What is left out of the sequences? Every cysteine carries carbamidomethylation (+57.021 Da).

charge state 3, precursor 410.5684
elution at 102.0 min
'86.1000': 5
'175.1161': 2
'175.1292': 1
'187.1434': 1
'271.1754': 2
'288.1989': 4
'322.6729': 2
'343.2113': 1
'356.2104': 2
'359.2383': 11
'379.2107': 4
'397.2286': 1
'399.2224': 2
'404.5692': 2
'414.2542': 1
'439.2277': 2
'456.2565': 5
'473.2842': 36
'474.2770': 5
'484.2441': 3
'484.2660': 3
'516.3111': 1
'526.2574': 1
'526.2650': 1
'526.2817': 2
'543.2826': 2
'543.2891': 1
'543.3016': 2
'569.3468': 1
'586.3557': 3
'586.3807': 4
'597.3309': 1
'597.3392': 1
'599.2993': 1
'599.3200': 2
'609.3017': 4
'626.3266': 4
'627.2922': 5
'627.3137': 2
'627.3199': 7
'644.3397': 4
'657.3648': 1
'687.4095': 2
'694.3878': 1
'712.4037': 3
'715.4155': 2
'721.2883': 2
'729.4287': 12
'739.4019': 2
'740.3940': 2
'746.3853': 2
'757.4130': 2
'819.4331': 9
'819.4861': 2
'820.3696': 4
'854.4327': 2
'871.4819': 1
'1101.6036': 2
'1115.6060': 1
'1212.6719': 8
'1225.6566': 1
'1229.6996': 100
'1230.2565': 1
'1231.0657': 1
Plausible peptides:
- KREETLNALR, probability 0.99
PTMs: none
Chemical formula: C51H92N18O17
Mass error: -4.4 ppm
Explained intensity: 32%
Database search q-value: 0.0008
Observed mass: 1228.683 Da
What each peak is: {"473.2842": "y4", "359.2383": "y3", "456.2565": "y4-NH3", "626.3266": "b5-H2O", "288.1989": "y2", "644.3397": "b5", "379.2107": "b6^2", "586.3557": "y5", "739.4019": "b6-H2O", "757.4130": "b6", "740.3940": "b6-NH3", "627.3137": "b5-NH3", "687.4095": "y6", "175.1161": "y1", "854.4327": "b7-NH3", "1101.6036": "y9", "271.1754": "y2-NH3", "322.6729": "b5^2", "404.5692": "p-H2O^3", "414.2542": "b3", "569.3468": "y5-NH3", "543.2891": "b4", "526.2650": "b4-NH3"}

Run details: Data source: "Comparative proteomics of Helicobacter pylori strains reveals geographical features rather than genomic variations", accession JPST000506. Experimental condition: organism: Helicobacter pylori. The digestion used trypsin.